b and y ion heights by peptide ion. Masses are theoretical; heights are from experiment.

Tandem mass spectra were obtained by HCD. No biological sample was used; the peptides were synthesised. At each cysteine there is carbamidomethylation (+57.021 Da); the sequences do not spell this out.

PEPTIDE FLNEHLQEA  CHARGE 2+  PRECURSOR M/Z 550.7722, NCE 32
219.098 11 y2
261.160 56 b2
321.156 2 b5++
347.156 9 y3
375.203 7 b3
377.698 3 b6++
441.727 9 b7++
460.240 3 y4
504.245 5 b4
506.248 5 b8++
597.299 33 y5
641.304 34 b5
754.388 40 b6
840.385 100 y7
882.447 39 b7
953.469 31 y8
1011.489 6 b8

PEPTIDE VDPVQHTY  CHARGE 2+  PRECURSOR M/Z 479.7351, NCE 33
182.081 24 y1
215.103 41 b2
283.129 21 y2
312.155 5 b3
372.687 100 y6++
420.188 44 y3
430.201 4 y7++
548.246 22 y4
647.315 29 y5
744.367 51 y6
859.394 7 y7

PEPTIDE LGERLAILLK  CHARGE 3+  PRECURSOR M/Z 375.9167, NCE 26
147.113 13 y1
171.113 2 b2
260.197 9 y2
320.692 1 b6++
373.281 5 y3
377.235 1 b7++
413.797 2 y7++
456.257 1 b4
478.319 8 y8++
486.365 2 y4
506.829 100 y9++
557.402 1 y5
640.378 14 b6
753.462 23 b7
866.546 15 b8

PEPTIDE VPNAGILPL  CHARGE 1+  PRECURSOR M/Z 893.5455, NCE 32
197.128 7 b2
229.155 33 y2
311.171 12 b3
342.239 14 y3
382.208 18 b4
439.230 40 b5
552.314 100 b6
665.398 58 b7
762.451 1 b8
794.477 4 y8

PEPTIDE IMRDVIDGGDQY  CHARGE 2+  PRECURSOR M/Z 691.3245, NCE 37
182.081 42 y1
245.132 6 b2
310.140 5 y2
401.233 12 b3
422.223 4 b7++
516.260 56 b4
615.328 58 b5
728.412 55 b6
843.439 100 b7
900.461 18 b8
957.482 34 b9
1072.509 95 b10
1137.517 5 y10
1200.568 9 b11

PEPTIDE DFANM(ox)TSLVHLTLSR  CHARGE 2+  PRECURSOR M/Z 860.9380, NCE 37
175.119 32 y1
262.151 19 y2
263.103 61 b2
334.140 15 b3
375.235 19 y3
413.251 5 y7++
448.183 7 b4
476.283 48 y4
589.367 49 y5
595.218 7 b5
726.426 100 y6
783.298 5 b7
825.494 56 y7
938.578 29 y8
1025.610 79 y9
1126.658 58 y10

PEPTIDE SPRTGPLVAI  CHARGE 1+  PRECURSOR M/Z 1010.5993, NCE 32
341.193 57 b3
442.241 25 b4
499.262 21 b5
512.344 27 y5
569.366 16 y6
670.413 20 y7
709.399 16 b7
808.468 19 b8
826.515 100 y8
879.505 59 b9
923.567 23 y9